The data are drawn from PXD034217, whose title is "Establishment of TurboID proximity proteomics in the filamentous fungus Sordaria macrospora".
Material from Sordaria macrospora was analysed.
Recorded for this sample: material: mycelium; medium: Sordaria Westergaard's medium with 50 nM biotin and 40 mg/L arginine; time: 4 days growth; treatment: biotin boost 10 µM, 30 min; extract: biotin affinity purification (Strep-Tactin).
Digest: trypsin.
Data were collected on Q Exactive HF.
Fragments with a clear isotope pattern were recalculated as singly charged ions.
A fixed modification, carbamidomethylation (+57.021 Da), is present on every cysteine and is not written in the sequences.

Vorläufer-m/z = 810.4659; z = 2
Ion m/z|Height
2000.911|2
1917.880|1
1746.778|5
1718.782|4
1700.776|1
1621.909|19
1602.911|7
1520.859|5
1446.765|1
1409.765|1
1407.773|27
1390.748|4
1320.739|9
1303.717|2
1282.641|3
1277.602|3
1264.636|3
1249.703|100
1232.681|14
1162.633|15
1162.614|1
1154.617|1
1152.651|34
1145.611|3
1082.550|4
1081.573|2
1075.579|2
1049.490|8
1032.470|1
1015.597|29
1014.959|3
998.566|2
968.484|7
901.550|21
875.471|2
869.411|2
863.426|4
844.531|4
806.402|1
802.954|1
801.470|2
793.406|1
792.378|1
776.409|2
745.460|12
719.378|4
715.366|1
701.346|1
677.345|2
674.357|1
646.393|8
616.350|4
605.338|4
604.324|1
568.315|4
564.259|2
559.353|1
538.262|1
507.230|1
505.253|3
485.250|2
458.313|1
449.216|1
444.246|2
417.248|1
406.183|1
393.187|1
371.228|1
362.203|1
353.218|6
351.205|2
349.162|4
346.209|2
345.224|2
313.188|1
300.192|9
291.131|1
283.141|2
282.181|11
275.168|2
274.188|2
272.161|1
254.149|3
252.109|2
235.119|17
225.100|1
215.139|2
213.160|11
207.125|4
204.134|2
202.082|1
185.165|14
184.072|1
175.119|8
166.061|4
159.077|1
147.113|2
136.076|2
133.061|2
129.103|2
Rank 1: VISAPHNGVVSTLAVR [99%]
Calculated monoisotopic mass: 1618.9155 Da | Intensity explained: 73% | Cleavages seen: 15 of 15 | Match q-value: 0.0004 | Specificity: one end was not made by the enzyme
Identified fragments:
mz,ion
175.119,y1
274.188,y2
345.224,y3
458.313,y4
559.353,y5
646.393,y6
745.460,y7
844.531,y8
901.550,y9
1015.597,y10
1152.651,y11
1249.703,y12
1320.739,y13
1407.773,y14
1520.859,y15
213.160,b2
300.192,b3
371.228,b4
605.338,b6
719.378,b7
776.409,b8
875.471,b9
1162.614,b12
998.566,y10-NH3
568.315,y11-NH3++
1232.681,y12-NH3
616.350,y12-H2O++
1303.717,y13-NH3
1390.748,y14-NH3
282.181,b3-H2O
353.218,b4-H2O
1145.611,b12-NH3
185.165,a2
801.470,precursor-H2O++
159.077,int. SA
207.125,int. PH-CO
215.139,int. TL
235.119,int. PH
252.109,int. HN
254.149,int. ISA-H2O
272.161,int. ISA
349.162,int. PHN
393.187,int. SAPH
406.183,int. PHNG
505.253,int. PHNGV
604.324,int. PHNGVV